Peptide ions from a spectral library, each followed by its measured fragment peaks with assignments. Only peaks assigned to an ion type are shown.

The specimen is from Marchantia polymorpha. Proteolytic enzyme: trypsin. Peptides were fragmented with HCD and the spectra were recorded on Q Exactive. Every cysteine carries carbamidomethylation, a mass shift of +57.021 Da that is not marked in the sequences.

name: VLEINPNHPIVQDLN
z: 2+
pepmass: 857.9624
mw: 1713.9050
mass: [101.07, 133.06, 185.17, 213.16, 228.14, 229.12, 246.15, 342.20, 343.16, 357.18, 1014.53, 1128.58, 1129.56, 1146.60]
rel: [392, 579, 963, 1000, 175, 207, 151, 851, 191, 223, 158, 212, 196, 259]
assignment: ["Imm-Q", "y1", "a2", "b2", "y2-H2O", "y2-NH3", "y2", "b3", "y3-H2O", "EIN internal", "b9", "y10-H2O", "y10-NH3", "y10"]
Probability correct: 99%

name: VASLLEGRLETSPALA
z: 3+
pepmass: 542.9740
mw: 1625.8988
mass: [141.10, 143.12, 169.10, 171.11, 173.13, 185.09, 199.18, 201.12, 203.14, 227.18, 240.13, 256.13, 258.15, 282.18, 343.24, 353.22, 371.23, 385.25, 484.32, 534.80, 576.32, 619.84, 1068.60, 1169.64, 1238.68, 1256.68]
rel: [349, 690, 556, 869, 247, 145, 233, 237, 1000, 743, 342, 194, 442, 138, 156, 307, 271, 140, 127, 167, 175, 400, 280, 126, 235, 398]
assignment: ["PA-CO internal", "a2", "PA internal", "b2", "SL-CO internal", "SP internal", "LL-CO internal", "SL internal", "y2", "LL internal", "b3-H2O", "SPA internal", "b3", "PAL internal", "a4", "b4-H2O", "b4", "ASLL internal", "b5", "b10++", "b11-H2O++", "b12-H2O++", "b10", "b11", "b12-H2O", "b12"]
Probability correct: 99%

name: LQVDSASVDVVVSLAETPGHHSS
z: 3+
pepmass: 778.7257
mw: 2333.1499
mass: [110.07, 187.11, 214.15, 225.12, 242.15, 302.13, 330.14, 341.22, 401.21, 621.28, 722.32, 833.35, 851.36, 915.44, 922.40, 1035.48, 1122.52, 1221.59, 1320.65]
rel: [105, 93, 77, 260, 1000, 146, 74, 90, 70, 468, 170, 70, 105, 85, 259, 81, 268, 182, 98]
assignment: ["Imm-H", "SV internal", "a2", "b2-NH3", "b2", "y6-H2O++", "y3", "b3", "SVDV internal", "y6", "y7", "y8-H2O", "y8", "b9", "y9", "y10", "y11", "y12", "y13"]
Probability correct: 99%